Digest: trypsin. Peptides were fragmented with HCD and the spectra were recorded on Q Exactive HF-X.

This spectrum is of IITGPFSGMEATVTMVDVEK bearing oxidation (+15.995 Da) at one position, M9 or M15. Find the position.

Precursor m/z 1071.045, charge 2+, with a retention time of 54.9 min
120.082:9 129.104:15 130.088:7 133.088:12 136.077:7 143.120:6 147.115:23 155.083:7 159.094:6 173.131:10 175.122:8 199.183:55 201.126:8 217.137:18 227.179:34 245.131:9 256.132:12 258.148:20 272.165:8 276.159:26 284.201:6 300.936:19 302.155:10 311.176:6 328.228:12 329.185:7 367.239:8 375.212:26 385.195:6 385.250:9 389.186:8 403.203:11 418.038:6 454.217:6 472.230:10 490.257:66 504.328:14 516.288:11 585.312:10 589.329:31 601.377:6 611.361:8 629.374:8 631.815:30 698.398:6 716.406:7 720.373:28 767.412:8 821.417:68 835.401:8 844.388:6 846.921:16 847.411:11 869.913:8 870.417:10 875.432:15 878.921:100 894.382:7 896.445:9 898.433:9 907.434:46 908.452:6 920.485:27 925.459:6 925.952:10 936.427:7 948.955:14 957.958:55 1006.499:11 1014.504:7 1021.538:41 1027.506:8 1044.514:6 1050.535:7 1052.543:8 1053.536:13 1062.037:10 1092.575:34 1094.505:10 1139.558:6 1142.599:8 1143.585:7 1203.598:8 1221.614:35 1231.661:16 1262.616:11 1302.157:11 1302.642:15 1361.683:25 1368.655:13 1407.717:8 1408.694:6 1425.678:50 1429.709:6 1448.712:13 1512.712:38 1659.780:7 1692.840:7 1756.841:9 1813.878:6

The modified residue is M9: IITGPFSGM(ox)EATVTMVDVEK. On the basis of y7 at 821.417, y9 at 1021.538 and y11 at 1221.614, the site that fits is M9, not M15.

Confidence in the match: 99%
Peak labels: 120.082 [imm(F)], 129.104 [y1-H2O], 130.088 [y1-NH3], 147.115 [y1], 155.083 [internal GP], 173.131 [internal TV-CO], 199.183 [a2], 201.126 [internal TV], 217.137 [internal PF-CO], 227.179 [b2], 245.131 [internal PF], 256.132 [internal TGP], 258.148 [y2-H2O], 272.165 [internal ITG], 276.159 [y2], 302.155 [internal GPF], 328.228 [b3], 367.239 [b4-H2O], 385.250 [b4], 389.186 [internal GPFS], 403.203 [internal TGPF], 490.257 [y4], 589.329 [y5], 601.377 [a6], 611.361 [b6-H2O], 629.374 [b6], 698.398 [b7-H2O], 716.406 [b7], 720.373 [y6], 821.417 [y7], 846.921 [y16-CH4SO^2], 869.913 [y16-H2O^2], 870.417 [y16-H2O^2 iso1], 875.432 [y17-CH4SO^2], 878.921 [y16^2], 898.433 [y17-H2O^2], 907.434 [y17^2], 920.485 [y8], 925.952 [y18-CH4SO^2], 948.955 [y18-H2O^2], 957.958 [y18^2], 1014.504 [y19^2], 1021.538 [y9], 1062.037 [p-H2O^2], 1092.575 [y10], 1203.598 [y11-H2O], 1221.614 [y11], 1361.683 [y13-CH4SO], 1368.655 [y12], 1425.678 [y13], 1448.712 [y14-CH4SO], 1512.712 [y14], 1659.780 [y15], 1692.840 [y16-CH4SO], 1756.841 [y16]